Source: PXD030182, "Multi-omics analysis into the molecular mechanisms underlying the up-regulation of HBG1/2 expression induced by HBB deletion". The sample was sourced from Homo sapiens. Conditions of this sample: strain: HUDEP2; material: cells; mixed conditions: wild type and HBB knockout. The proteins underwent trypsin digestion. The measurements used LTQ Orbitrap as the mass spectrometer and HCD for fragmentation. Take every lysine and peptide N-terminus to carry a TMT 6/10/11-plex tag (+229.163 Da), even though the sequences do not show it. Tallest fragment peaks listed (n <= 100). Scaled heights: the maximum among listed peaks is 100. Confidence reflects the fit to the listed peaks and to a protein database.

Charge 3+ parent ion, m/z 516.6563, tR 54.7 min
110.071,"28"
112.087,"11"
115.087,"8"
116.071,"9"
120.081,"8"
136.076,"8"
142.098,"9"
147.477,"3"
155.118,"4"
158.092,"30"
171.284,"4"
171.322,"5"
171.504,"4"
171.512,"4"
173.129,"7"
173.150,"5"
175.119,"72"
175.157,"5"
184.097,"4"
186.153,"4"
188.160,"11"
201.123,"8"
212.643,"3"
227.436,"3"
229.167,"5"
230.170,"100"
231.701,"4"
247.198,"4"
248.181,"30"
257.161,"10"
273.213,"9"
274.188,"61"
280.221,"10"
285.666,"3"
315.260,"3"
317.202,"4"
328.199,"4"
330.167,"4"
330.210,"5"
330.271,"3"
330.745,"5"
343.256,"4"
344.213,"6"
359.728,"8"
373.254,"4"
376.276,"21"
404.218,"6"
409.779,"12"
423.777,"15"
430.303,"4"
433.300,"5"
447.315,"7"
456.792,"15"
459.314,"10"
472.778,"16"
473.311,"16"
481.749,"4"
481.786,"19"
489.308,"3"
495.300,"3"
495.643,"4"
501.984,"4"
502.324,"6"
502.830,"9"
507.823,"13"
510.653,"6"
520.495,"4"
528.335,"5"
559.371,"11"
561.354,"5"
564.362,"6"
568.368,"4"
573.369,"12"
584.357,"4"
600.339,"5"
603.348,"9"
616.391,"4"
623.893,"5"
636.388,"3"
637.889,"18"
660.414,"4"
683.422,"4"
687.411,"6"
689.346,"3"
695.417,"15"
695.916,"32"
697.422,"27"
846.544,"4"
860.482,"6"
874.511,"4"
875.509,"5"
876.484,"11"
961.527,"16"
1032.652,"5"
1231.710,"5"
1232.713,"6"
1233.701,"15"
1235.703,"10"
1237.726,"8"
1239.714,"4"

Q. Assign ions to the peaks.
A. 112.087 [imm(R-NH3)] | 158.092 [y1-NH3] | 175.119 [y1] | 230.170 [whole tag] | 257.161 [y2-NH3] | 274.188 [y2] | 330.167 [int SLE] | 373.254 [b3^2] | 423.777 [b4^2] | 473.311 [b5^2] | 507.823 [b6-H2O^2] | 510.653 [prec-H2O^3] | 564.362 [b7-H2O^2] | 573.369 [b7^2] | 603.348 [y5] | 637.889 [b8^2] | 846.544 [b4] | 860.482 [y8] | 961.527 [y9] | 1032.652 [b6]

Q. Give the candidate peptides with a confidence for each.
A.
* KTGTVSLEVR (prob. 0.99)

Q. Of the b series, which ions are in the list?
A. b3, b4, b5, b6, b7 and b8.